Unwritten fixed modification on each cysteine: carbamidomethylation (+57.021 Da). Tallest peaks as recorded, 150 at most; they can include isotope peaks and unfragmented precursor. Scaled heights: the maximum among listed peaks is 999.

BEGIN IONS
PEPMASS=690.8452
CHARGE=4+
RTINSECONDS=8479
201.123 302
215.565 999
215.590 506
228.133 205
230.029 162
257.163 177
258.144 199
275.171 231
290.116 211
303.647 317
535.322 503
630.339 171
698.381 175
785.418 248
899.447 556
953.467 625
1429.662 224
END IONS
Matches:
1. MNSLLATVITGMVTDENANSYFIQK: 90%
Molecular formula: C120H194N30O40S2 | Calculated mass: 2759.3510 Da | Precursor mass error: +0.3 ppm | Cleavages seen: 7 of 24 | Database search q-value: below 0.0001 | Protein's organism: Streptococcus mutans | Order not shown by the fragments: M1-A6, T7-V13, T14-A18, F22-I23, Q24-K25
Fragment ions: 275.171: y2, 535.322: y4, 698.381: y5, 785.418: y6, 899.447: y7, 1429.662: y12, 630.339: b6, 257.163: y2-18, 258.144: y2-17, 953.467: y8-17, 201.123: int. SL, 290.116: int. TGM

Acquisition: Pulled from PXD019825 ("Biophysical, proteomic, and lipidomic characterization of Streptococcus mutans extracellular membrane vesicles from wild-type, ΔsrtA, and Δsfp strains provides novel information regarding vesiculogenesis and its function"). The sample originates from Streptococcus mutans serotype C. Proteins were subjected to digestion with trypsin. The spectra were recorded on Q Exactive HF.